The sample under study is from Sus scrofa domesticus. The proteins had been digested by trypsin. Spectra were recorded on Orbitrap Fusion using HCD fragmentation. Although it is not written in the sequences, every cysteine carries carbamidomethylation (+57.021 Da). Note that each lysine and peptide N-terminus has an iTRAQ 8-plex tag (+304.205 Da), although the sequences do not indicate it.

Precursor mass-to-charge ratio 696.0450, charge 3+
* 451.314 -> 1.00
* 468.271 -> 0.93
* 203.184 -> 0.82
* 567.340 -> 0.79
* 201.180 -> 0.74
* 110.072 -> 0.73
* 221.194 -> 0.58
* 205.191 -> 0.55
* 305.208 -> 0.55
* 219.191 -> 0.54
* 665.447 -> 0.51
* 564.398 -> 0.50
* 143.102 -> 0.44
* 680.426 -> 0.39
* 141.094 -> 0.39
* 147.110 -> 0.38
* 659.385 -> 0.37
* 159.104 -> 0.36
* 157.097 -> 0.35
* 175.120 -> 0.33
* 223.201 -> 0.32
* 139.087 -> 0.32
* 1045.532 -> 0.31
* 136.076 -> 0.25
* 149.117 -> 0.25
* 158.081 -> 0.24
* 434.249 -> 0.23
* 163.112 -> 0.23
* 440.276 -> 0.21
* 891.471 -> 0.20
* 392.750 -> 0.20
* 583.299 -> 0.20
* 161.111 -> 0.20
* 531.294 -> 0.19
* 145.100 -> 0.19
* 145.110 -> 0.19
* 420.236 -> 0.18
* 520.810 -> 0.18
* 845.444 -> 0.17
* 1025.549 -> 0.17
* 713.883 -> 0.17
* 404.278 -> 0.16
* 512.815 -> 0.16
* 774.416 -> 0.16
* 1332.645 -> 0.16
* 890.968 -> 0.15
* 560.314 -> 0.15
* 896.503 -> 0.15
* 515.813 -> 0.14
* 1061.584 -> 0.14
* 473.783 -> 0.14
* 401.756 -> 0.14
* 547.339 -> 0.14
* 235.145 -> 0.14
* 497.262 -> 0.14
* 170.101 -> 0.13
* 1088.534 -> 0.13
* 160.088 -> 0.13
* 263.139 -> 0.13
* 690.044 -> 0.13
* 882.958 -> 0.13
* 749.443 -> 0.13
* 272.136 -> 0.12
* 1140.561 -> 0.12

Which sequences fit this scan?
#1 YVISEEN[Deamidated]GSHTLK 0.99

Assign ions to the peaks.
[(110.072, "H immonium"), (136.076, "Y immonium"), (392.750, "y_4-H2O(2+)"), (401.756, "y_4(2+)"), (440.276, "a_1"), (451.314, "y_1"), (468.271, "b_1"), (473.783, "y_6(2+)"), (531.294, "y_7(2+)"), (564.398, "y_2"), (567.340, "b_2"), (665.447, "y_3"), (680.426, "b_3"), (690.044, "prec-H2O(3+)"), (749.443, "b_4-H2O"), (896.503, "b_5"), (1025.549, "b_6"), (1061.584, "y_7"), (1140.561, "b_7")]

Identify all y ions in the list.
y1, y2, y3, y4, y6 and y7.